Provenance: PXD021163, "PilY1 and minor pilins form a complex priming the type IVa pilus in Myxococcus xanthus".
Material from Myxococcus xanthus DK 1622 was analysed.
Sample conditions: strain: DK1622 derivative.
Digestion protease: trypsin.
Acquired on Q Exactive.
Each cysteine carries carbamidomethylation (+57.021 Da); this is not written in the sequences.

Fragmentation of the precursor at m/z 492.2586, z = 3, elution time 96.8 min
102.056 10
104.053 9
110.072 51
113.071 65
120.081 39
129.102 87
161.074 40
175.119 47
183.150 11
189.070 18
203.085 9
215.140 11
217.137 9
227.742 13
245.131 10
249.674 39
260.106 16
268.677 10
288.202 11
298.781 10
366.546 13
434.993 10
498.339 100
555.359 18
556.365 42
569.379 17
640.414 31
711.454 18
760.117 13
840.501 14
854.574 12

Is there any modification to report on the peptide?
No, none to report.

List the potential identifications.
- GMAMLMEAAAPLIR - 0.99

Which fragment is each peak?
102.06: immonium E, 104.05: immonium M, 161.07: a2, 175.12: y1, 189.07: b2, 203.09: internal MA, 217.14: internal ML-CO, 245.13: internal ML, 249.67: y4(2+), 260.11: b3, 288.20: y2, 498.34: y4, 569.38: y5, 640.41: y6, 711.45: y7, 840.50: y8

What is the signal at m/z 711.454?
Ion y7 is the peak at m/z 711.454: the last 7 residues (AAAPLIR), charge 1+.

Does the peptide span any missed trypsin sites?
Count: 0.

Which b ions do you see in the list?
b2 and b3.

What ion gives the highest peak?
m/z 498.339 is y4: the last 4 residues (PLIR), charge 1+.